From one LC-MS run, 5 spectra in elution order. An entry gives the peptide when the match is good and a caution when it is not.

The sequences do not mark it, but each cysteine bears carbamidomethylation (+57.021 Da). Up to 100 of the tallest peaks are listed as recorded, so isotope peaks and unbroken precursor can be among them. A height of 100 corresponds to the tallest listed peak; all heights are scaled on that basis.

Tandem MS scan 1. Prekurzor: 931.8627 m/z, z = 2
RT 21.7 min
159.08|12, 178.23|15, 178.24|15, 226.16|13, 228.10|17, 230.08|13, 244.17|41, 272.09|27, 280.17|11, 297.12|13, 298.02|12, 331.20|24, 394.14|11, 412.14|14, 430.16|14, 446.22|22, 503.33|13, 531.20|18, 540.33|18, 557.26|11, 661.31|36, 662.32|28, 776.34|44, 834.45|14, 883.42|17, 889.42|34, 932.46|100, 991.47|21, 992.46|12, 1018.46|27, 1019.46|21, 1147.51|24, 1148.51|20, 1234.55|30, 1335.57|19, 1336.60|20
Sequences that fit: unknown

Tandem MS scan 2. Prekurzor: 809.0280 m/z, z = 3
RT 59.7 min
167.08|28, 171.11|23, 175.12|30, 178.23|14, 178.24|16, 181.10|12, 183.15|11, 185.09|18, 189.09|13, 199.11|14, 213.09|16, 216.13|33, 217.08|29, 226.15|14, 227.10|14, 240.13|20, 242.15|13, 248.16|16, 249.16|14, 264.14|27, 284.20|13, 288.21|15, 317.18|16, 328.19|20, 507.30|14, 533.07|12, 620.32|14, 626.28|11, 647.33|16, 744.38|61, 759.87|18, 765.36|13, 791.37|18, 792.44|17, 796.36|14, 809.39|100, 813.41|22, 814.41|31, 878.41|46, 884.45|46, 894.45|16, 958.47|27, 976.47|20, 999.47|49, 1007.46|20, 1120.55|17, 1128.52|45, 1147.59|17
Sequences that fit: not identified

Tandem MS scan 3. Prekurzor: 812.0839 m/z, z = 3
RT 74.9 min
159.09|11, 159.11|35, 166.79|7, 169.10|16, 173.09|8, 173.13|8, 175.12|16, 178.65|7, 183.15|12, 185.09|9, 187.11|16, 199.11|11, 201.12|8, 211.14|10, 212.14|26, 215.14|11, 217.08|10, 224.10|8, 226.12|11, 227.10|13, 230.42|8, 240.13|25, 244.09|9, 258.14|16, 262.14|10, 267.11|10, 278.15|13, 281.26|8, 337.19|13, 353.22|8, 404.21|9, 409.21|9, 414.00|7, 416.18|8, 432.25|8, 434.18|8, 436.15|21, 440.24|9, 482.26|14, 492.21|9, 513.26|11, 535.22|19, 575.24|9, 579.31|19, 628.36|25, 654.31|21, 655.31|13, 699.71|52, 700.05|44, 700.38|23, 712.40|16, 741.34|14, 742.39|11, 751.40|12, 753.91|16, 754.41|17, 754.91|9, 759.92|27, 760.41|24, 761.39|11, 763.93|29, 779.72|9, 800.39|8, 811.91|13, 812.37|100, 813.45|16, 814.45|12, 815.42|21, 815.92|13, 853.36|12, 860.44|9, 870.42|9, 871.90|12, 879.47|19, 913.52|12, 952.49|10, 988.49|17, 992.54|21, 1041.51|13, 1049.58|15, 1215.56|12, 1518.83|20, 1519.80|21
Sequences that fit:
#1 GS[Phospho]LPPAALEPQTTVIHNPVDGIK [90%]
Identified fragments: y3^2 159.11 | y4 432.25 | y6 628.36 | y8 879.47 | y8^2 440.24 | y9 992.54 | y14 1518.83 | y14^2 759.92 | y20^3 699.71 | y14-NH3^2 751.40 | y15-H2O^2 815.42 | b3-H3PO4 240.13 | b4-H3PO4 337.19 | int(PAALE) 482.26 | int(PPAALE) 579.31 | y20^3 isotope 700.05 | y20^3 2nd isotope 700.38 | y15-H2O^2 isotope 815.92

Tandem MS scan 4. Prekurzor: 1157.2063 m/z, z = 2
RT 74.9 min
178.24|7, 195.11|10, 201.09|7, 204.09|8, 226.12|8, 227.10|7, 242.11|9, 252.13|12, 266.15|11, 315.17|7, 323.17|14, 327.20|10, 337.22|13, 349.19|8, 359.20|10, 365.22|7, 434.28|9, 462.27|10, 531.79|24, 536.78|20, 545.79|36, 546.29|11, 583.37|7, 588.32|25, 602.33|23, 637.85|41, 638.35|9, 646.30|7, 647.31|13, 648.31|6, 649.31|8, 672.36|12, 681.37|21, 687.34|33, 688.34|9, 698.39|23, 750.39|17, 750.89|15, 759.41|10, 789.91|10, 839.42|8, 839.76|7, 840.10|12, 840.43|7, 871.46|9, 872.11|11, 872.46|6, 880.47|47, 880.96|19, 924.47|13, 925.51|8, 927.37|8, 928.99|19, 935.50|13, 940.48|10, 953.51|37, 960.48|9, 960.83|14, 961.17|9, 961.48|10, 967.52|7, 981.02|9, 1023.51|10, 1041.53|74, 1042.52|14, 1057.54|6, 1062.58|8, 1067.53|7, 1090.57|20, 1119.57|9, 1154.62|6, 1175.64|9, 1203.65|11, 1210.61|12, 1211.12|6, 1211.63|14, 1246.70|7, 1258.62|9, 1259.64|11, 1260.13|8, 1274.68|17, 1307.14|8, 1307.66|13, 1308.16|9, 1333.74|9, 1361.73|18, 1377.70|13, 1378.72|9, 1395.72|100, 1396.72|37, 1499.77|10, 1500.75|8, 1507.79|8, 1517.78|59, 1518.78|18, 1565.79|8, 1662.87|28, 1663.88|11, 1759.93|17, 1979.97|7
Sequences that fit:
#1 S[Phospho]LLSPRTLLLLLLSLALLGAR [40%]
#2 SLLS[Phospho]PRTLLLLLLSLALLGAR [5%]
Positional isomers that this scan does not fully resolve.
Identified fragments for the leading candidate: y6-NH3 583.37

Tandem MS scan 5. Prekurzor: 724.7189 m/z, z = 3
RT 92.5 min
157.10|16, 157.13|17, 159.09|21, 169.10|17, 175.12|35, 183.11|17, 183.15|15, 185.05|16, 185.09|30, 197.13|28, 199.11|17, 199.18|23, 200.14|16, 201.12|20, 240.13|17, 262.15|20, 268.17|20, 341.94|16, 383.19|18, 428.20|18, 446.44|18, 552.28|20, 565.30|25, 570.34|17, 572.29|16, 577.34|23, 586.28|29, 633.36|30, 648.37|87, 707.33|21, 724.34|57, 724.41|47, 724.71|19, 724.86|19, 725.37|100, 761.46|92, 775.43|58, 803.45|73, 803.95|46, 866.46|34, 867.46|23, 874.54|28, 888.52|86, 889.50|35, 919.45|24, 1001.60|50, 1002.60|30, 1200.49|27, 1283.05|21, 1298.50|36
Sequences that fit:
#1 KASS[Phospho]LPPTTAHILSALLESR [55%]
#2 KAS[Phospho]SLPPTTAHILSALLESR [35%]
Positional isomers that this scan does not fully resolve.
Identified fragments for the leading candidate: y1 175.12 | y2 262.15 | y7 775.43 | y8 888.52 | y9 1001.60 | y15^2 803.45 | b2 200.14 | b11^2 586.28 | b2-NH3 183.11 | prec^3 724.71 | y15^2 isotope 803.95 | y9 isotope 1002.60

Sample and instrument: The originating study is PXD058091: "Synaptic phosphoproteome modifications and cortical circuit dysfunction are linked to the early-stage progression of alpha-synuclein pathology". The sample comes from Mus musculus. The sample: strain: C57; material: sensorimotor cortex homogenate; treatment: alpha-synuclein preformed fibrils; time: 3 months post-injection; extract: phosphopeptide enrichment (PolyMAC). The digest was prepared with trypsin. Run on Orbitrap Fusion Lumos, fragmented with HCD.